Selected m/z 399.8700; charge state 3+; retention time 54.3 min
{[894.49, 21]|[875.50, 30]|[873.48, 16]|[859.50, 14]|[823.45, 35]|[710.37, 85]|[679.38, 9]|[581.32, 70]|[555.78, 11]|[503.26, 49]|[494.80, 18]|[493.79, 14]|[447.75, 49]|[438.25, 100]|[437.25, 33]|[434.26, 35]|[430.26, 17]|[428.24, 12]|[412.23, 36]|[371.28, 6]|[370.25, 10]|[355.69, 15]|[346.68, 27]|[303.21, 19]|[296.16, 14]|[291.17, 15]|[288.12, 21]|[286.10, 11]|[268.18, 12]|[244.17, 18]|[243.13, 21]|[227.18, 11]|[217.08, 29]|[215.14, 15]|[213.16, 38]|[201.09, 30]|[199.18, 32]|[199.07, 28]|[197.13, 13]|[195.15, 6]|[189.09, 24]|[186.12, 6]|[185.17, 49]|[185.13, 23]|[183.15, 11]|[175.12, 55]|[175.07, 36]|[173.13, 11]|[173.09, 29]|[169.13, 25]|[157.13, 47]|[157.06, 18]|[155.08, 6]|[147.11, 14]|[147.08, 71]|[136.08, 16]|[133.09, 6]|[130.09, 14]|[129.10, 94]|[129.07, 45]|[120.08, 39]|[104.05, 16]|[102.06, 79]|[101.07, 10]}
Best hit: SSEALEFMKR, near certain
Backbone bonds with an ion: 9 of 9
From protein: BSD domain-containing protein 1 (BSDC1, Q9NW68)
Location: 25-34
Protein's organism: Homo sapiens
Residues whose order the peaks leave open: none
Explained peaks: 102.06 -> imm E, 104.05 -> imm M, 120.08 -> imm F, 147.08 -> a_2+, 157.06 -> b_2-H2O+, 175.07 -> b_2+, 175.12 -> y_1+, 286.10 -> b_3-H2O+, 288.12 -> int SEA, 291.17 -> y_4++, 303.21 -> y_2+, 346.68 -> y_5-H2O++, 355.69 -> y_5++, 412.23 -> y_6++, 434.26 -> y_3+, 447.75 -> y_7++, 503.26 -> y_8-H2O++, 555.78 -> y_9++, 581.32 -> y_4+, 710.37 -> y_5+, 823.45 -> y_6+, 894.49 -> y_7+

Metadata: The analysed material came from Homo sapiens. Sample conditions: strain: K562; material: cytoplasmic fraction; extract: total protein; method: nanoLC-MS/MS Q Exactive Plus, data-dependent. Protease for the digest: trypsin. Fragmentation method: HCD.